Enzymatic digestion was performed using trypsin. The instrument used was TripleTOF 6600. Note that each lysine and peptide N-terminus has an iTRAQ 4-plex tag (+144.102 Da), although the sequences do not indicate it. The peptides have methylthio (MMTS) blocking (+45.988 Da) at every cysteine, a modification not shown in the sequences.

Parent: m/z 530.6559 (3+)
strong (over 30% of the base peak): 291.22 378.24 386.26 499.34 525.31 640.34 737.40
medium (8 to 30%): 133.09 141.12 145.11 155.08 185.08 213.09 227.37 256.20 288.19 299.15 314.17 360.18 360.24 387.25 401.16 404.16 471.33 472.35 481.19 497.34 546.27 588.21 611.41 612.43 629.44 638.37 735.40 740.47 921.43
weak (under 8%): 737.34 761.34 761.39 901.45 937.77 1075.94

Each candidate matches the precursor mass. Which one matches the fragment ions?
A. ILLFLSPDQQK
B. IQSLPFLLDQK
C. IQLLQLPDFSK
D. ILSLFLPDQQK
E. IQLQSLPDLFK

Candidate C.

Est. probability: 99%
Fragment assignments:
145.11 tag ion
213.09 internal PD
291.22 y1+
360.24 y2-H2O+
378.24 y2+
386.26 b2+
499.34 b3+
525.31 y3+
640.34 y4+
737.40 y5+
740.47 b5+